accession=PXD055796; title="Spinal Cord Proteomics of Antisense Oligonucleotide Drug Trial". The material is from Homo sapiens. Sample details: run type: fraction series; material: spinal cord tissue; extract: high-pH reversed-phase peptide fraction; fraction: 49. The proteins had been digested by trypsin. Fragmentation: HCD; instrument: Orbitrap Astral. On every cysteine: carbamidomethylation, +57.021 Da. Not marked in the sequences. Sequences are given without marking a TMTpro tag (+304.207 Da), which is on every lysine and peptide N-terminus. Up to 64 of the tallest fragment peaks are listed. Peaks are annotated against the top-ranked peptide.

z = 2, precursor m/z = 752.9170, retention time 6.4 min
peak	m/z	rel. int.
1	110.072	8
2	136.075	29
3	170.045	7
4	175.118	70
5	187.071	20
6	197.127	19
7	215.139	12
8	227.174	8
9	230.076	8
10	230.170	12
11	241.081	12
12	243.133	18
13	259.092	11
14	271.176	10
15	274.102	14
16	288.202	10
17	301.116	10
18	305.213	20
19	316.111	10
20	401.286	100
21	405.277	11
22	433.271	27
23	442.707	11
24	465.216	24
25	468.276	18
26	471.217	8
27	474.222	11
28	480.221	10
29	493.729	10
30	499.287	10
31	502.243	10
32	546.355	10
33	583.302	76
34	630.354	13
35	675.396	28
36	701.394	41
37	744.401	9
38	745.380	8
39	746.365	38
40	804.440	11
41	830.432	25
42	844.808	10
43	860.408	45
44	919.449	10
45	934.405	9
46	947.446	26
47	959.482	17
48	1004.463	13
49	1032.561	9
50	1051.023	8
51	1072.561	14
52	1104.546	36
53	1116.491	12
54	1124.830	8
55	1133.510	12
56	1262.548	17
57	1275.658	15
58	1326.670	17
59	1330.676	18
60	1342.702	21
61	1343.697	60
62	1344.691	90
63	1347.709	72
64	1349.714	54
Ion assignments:
- y1, 175.118
- y2-NH3, 271.176
- y2, 288.202
- int. AND, 301.116
- tag ion, 305.213
- y3, 401.286
- a1, 405.277
- b1, 433.271
- y4-NH3, 499.287
- b2, 546.355
- y5, 630.354
- b3, 675.396
- y6, 701.394
- p-NH3^2, 744.401
- b4, 804.440
- y7, 830.432
- y8, 959.482
- y9, 1072.561
- b7, 1104.546
Match: QLEEANDLLR
P(correct): 99%
Mods: only the fixed ones; Calculated monoisotopic mass: 1503.8218 Da; Mass error: -1.5 ppm; Bonds covered: 8 of 9; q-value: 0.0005; Source protein: Rho-associated protein kinase 1 (ROCK1, Q13464); Position in protein: 546-555; Precursor neutral mass: 1503.819 Da